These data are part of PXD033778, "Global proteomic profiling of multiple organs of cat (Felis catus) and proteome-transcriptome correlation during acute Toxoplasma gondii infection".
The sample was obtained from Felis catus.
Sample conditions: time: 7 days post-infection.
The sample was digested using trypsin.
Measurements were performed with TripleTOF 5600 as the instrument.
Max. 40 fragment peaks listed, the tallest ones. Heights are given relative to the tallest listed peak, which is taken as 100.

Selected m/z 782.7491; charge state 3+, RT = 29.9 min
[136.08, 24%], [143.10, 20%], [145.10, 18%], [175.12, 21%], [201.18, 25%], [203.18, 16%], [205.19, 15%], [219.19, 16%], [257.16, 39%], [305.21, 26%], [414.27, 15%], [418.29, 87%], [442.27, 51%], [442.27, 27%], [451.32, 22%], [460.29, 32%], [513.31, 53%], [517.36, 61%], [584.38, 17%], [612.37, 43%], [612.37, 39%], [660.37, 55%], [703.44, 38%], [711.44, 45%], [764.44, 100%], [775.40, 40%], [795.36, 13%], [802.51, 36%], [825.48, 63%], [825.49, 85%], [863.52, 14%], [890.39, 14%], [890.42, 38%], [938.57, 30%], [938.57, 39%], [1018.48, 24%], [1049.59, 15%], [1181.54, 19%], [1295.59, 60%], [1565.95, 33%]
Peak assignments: {"imm. Y": 136.08, "y1": 175.12, "b2²⁺": 257.16, "tag ion": 305.21, "a1": 414.27, "b1": 442.27, "y4": 460.29, "b2": 513.31, "a3": 584.38, "b3": 612.37, "y6": 660.37, "b4": 711.44, "y7": 775.40, "b5": 825.49, "y8": 890.42, "b6": 938.57, "y9": 1018.48, "y10": 1181.54, "y11": 1295.59}
Sequence: (+304.21)-HAVVNLINYQDDAELATR 99%
Theoretical neutral mass: 2345.2282 Da | Mass error: -1.2 ppm | Explained intensity: 49% | Backbone bonds with an ion: 14 of 17 | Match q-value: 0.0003 | Observed mass: 2345.225 Da | Order taken from the database: A13-E14, L15-T17